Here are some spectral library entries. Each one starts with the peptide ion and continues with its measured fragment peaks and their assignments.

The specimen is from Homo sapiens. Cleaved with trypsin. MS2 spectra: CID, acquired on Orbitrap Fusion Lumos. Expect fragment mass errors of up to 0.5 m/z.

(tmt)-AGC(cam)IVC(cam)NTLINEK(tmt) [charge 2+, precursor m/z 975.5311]
358.26 9 b2
376.29 44 y1
427.23 8
482.39 11
490.35 21 a3
505.35 20 y2
518.32 49 b3
572.30 38
573.41 25
574.39 9
603.43 37 a4
619.40 94 y3
631.41 64 b4
702.46 16 a5
730.48 63 b5
732.50 56 y4
845.55 32 y5
862.55 13 a6
890.49 34 b6
896.75 13
930.20 27
940.53 21
943.68 9
944.93 9
945.63 11
946.62 31 y6
953.28 34
957.54 26
958.45 65
966.94 70 precursor-18(2+)
1004.57 23 b7
1005.71 8 b7+i
1043.65 11 y7-17
1060.72 37 y7
1061.68 13 y7+i
1087.71 8 b8-18
1105.61 37 b8
1200.71 15 b9-18
1203.74 11 y8-17
1218.74 70 b9
1219.99 10
1220.77 100 y8
1221.71 9 y8+i
1302.75 9 y9-17
1319.84 82 y9
1331.80 90 b10
1332.76 13 b10+i
1378.71 12
1432.93 31 y10
1445.84 35 b11
1446.86 9 b11+i
1574.84 53 b12
1575.87 15
1592.82 24 y11
1649.95 41 y12
1720.95 26
1774.96 14
1775.91 9
1778.00 8
1791.99 53
1792.95 52
1793.92 24
1795.00 33
1796.03 42
Chance of being right: 99%

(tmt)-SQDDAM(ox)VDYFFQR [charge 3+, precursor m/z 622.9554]
303.19 8 y2
373.64 10
376.30 27
433.30 9 y3-17
438.17 20 y6(2+) or b6-18(2+)
447.24 100 b6(2+)
450.27 30 y3
473.40 16
487.75 20 y7(2+) or b7-18(2+)
496.78 34 b7(2+)
505.33 10
508.40 7
523.50 7
530.62 9
533.74 7
545.18 9
550.79 8
554.35 24 b8(2+)
559.58 8
560.49 7
561.40 28 y8(2+)
566.34 32
580.23 7 y4-17
586.62 9
587.92 15 y9-18(2+)
590.09 8
591.13 9
592.32 12
593.11 7
593.82 7
595.90 20
597.27 47 y4
598.44 8 y4+i
599.14 10
600.12 8
601.74 33
602.75 23
605.11 39
606.41 12
607.30 18
608.47 38
610.45 8
611.15 34
612.16 7
614.11 41
635.75 22 b9(2+)
674.21 9
675.38 12 b4
680.17 8
688.82 11
709.44 26 b10(2+)
710.71 9
746.39 46 b5
747.38 7 b5+i
760.41 32 y5
782.93 16 b11(2+)
805.61 29
857.39 8 y6-18
875.47 70 y6
876.45 12 y6+i
893.45 43 b6
953.53 7
974.54 31 y7
1107.53 13 b8
Chance of being right: 99%

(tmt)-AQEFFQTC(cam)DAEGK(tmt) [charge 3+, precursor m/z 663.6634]
276.12 3
376.31 15 y1
377.20 6
426.86 5
432.41 3
433.35 100 y2
434.35 6 y2+i
448.18 4
454.87 5 y6(2+)
476.24 4
490.67 4
496.37 3
505.35 11 y7(2+)
532.41 7 b7-18(2+)
541.32 19 b7(2+) or b3-17
544.38 4 y3-18
549.79 3
558.34 7 b3
562.41 45 y3
563.36 3 y3+i
566.88 5
569.30 5 y8(2+)
577.21 9
612.45 15 b8-18(2+)
615.26 4
621.48 4 b8(2+)
627.73 3
631.89 4
633.50 18 y4
634.28 4
638.05 23
642.70 8
643.87 9
645.98 4
647.01 3
648.91 4
651.96 36
655.04 7
657.83 3
669.96 9 b9-18(2+)
678.89 20 b9(2+)
705.47 37 b4
706.47 5 b4+i
714.47 64 b10(2+)
720.32 3
730.40 3 y5-18
748.49 13 y5
750.40 3
760.95 3
770.01 22 b11-18(2+)
779.02 54 b11(2+)
798.52 3 b12-18(2+)
807.53 13 b12(2+)
852.44 25 b5
853.43 4 b5+i
908.52 7 y6
916.39 3
980.58 32 b6
981.61 4 b6+i
1009.60 4 y7
1081.65 17 b7
1082.66 3 b7+i
1241.63 5 b8
1356.70 3 b9
Chance of being right: 99%

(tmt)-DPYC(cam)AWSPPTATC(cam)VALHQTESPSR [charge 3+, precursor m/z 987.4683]
345.22 12 b1
446.29 19 y4
676.40 19 y6
677.39 5 y6+i
687.52 19
759.42 12
765.46 10 b4
798.43 8
804.49 22 y7
805.44 11 y7+i
836.49 18 b5
837.51 7 b5+i
874.49 5
878.55 5
887.56 5
917.84 16
925.79 6
926.48 44 y17(2+)
927.11 100
928.31 5
941.46 38 y8
942.53 20 y8+i
949.28 8
952.00 8
952.70 9
955.35 5
956.13 9
957.74 35
961.50 5
963.79 7
970.19 26 y18(2+)
1022.50 28 b6
1023.52 19 b6+i
1054.58 17 y9
1055.59 10 y9+i
1063.42 6
1079.39 15 b17(2+)
1081.57 6 a7
1082.61 5
1088.60 6
1091.53 16 b7-18
1092.56 10 b7-18+i
1109.56 83 b7
1110.54 54 b7+i
1125.64 24 y10
1126.63 12 y10+i
1143.50 16 b18(2+)
1216.75 10
1224.72 6 y11
1225.67 5 y11+i
1249.58 9
1258.63 43
1293.21 10
1302.37 11
1309.14 39
1384.76 9 y12
1385.73 8 y12+i
1403.08 5
1485.73 9 y13
1486.82 9 y13+i
1755.03 6 y16
1755.95 7 y16+i
1851.99 8 y17
1852.97 12
Chance of being right: 99%

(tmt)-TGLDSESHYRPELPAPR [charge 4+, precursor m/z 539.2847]
343.31 3 y3
376.37 5
388.29 4 b2
393.97 5
403.54 3
406.70 4
407.92 3
412.88 25 y10(3+)
435.80 5
440.33 18 y4
441.84 48 y11(3+)
459.42 5
468.49 8
473.43 5 a3
478.92 5
495.86 9
501.38 10 b3
502.27 5
505.55 3
507.84 19
514.00 100 y13(3+)
519.76 5
525.75 4
527.63 7
528.66 8
529.39 3
530.62 18
550.17 36 y9(2+)
551.05 3
552.21 3
553.42 4 y5
563.36 5
566.28 3
572.66 17 b13(3+)
579.66 4
605.01 3
616.42 45 b4
617.42 17 b4+i
618.37 14
619.01 26
621.34 4
628.68 5
653.18 6
661.84 12 y11(2+)
662.47 41
672.43 4
677.46 4
680.09 3
685.48 4
688.64 4
703.45 9 b5
704.46 3 b5+i
726.65 7
731.77 10
738.86 6
770.45 9
779.48 3 y7
801.78 5
827.82 4
832.51 10 b6
833.45 7 b6+i
858.52 6
919.45 5 b7
920.49 3 b7+i
Chance of being right: 99%